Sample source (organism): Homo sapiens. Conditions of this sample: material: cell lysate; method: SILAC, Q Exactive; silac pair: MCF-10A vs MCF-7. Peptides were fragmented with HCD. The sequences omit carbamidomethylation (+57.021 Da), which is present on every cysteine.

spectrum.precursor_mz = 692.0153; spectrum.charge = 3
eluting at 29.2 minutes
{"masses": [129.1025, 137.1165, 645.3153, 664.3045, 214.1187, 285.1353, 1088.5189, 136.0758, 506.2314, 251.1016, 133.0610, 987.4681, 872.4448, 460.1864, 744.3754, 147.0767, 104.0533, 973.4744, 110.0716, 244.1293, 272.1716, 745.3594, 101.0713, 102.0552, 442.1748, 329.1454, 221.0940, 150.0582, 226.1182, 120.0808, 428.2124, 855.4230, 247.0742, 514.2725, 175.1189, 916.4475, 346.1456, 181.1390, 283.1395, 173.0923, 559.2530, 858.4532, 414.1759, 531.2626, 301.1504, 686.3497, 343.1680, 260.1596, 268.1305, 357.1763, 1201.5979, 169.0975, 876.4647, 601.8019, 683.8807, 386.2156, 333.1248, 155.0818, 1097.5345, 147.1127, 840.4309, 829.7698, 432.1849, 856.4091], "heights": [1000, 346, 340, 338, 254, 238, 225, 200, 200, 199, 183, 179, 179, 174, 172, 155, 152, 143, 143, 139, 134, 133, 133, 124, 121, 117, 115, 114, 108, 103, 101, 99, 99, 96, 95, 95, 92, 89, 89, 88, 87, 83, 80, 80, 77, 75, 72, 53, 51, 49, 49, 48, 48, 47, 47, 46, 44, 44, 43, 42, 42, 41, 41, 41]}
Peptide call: KNASNTEKLTDQVMQNPR
ID confidence: very high, 99%
Formula: C84H144N28O31S
Calculated mass: 2073.0273 Da
Precursor mass error: -1.6 ppm
Explained intensity: 33%
Bond coverage: 13 of 17
Taxon: Homo sapiens
Measured neutral mass: 2073.024 Da
Fragment matches:
y1: 175.1189
y2: 272.1716
y3: 386.2156
y4: 514.2725
y5: 645.3153
y6: 744.3754
y7: 872.4448
y8: 987.4681
y9: 1088.5189
y10: 1201.5979
y16++: 916.4475
y17++: 973.4744
b7: 745.3594
b11++: 601.8019
b2-NH3: 226.1182
b8-H2O: 855.4230
b8-NH3: 856.4091
b8-H2O++: 428.2124
precursor-NH3+++: 686.3497
imm Q: 101.0713
imm E: 102.0552
imm M: 104.0533